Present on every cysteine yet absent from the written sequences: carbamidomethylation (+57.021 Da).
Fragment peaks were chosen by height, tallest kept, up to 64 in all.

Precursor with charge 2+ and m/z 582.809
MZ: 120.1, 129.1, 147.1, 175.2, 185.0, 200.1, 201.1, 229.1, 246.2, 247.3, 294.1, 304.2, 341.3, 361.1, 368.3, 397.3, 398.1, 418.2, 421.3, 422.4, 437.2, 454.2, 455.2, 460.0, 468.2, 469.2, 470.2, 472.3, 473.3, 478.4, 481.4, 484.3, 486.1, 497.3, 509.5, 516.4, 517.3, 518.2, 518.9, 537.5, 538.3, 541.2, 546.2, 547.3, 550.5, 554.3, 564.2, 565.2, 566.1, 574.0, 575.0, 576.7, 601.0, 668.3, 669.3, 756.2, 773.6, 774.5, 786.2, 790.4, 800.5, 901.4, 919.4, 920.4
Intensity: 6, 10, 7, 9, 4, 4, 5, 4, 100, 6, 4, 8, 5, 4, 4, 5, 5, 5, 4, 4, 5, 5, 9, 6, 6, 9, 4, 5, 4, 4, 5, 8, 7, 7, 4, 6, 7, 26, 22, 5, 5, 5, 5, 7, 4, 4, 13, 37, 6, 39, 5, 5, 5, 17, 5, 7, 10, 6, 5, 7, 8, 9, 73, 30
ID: EGPGRPPLDAR
ID confidence: secure, 98%
Also possible: none
Formula: C49H81N17O16; Calculated mass: 1163.6047 Da; Bond coverage: 6 of 10; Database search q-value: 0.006; From protein: SR-related and CTD-associated factor 8 (Scaf8, Q6DID3); Location: 1045-1055; Residues whose order the peaks leave open: G2-G4, P6-L8
Explained peaks: 175.2 y1; 246.2 y2; 361.1 y3; 668.3 y6; 518.2 y10++; 341.3 b4; 497.3 b5; 919.4 b9; 229.1 y2-NH3; 554.3 y5-NH3; 901.4 b9-H2O; 469.2 a5; 574.0 p-H2O++; 669.3 y6 M+1; 920.4 b9 M+1

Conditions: Derived from Mus musculus. Sample details: material: foetal testis; time: embryonic day 16.5; genotype: wild type; treatment: benzonase; extract: anti-HA immunoprecipitation. The proteins were cleaved with trypsin. Spectra were recorded on Orbitrap Fusion Lumos using HCD fragmentation. Expect fragment mass errors of up to 0.5 m/z.